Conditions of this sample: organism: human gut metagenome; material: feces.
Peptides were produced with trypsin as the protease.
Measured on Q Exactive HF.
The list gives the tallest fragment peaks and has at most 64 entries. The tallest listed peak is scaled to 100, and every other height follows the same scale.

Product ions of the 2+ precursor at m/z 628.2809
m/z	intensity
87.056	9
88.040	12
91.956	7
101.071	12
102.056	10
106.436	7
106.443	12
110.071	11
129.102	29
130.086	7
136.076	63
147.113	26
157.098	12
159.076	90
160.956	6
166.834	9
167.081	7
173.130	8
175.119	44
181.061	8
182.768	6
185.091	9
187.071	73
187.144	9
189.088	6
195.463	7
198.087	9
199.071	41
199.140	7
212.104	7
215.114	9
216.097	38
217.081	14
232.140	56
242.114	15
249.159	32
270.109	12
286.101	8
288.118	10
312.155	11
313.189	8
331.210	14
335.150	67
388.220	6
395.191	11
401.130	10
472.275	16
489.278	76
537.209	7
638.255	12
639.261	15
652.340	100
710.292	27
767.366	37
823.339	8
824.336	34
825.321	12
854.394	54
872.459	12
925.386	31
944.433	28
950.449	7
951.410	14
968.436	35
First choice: DATNSDYGTVGR
Posterior probability: 99%
PTMs: none
Precursor error: -0.3 ppm
Explained intensity: 56%
Backbone bonds with an ion: 9 of 11
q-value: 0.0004
Stretches of unproven order: D1-A2, G8-T9
Assignments:
* 175.12 = y1+
* 232.14 = y2+
* 331.21 = y3+
* 489.28 = y5+
* 652.34 = y6+
* 767.37 = y7+
* 854.39 = y8+
* 968.44 = y9+
* 187.07 = b2+
* 288.12 = b3+
* 215.11 = y2-NH3+
* 951.41 = y9-NH3+
* 270.11 = b3-H2O+
* 88.04 = a1+
* 159.08 = a2+
* 129.10 = internal-VG-CO
* 157.10 = internal-VG
* 198.09 = internal-TN-H2O
* 216.10 = internal-TN
* 87.06 = immonium N
* 136.08 = immonium Y